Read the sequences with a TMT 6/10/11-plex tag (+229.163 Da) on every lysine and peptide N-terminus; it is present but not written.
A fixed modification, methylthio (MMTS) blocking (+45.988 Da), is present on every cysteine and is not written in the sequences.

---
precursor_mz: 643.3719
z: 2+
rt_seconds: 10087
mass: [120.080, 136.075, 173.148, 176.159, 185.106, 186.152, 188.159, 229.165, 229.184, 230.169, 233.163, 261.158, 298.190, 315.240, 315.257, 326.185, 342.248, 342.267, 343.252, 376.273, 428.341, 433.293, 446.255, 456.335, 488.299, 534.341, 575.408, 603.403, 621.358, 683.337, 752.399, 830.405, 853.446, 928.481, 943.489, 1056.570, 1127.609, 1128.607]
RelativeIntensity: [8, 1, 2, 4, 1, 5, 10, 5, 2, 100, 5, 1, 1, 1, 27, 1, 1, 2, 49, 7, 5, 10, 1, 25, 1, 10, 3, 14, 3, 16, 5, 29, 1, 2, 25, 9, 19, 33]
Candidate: LLFCTGK
Chance of being right: 0.70
Alternative assignments: LIFCTGK - 0.30
I/L variants: identical fragment masses.
Marked peaks (top candidate):
- 230.169: intact tag
- 343.252: b1
- 830.405: y5
- 315.257: a1
- 943.489: y6
- 456.335: b2
- 683.337: y4
- 603.403: b3
- 534.341: y3
- 433.293: y2
- 120.080: imm F
- 376.273: y1
- 752.399: b4
- 233.163: LF-CO internal
- 428.341: a2
- 575.408: a3
- 853.446: b5
- 261.158: LF internal

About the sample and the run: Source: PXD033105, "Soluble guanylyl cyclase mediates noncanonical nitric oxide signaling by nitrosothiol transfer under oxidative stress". Species in the dataset: Mus musculus and Rattus norvegicus. Digest: trypsin. The measurements were made on Q Exactive HF.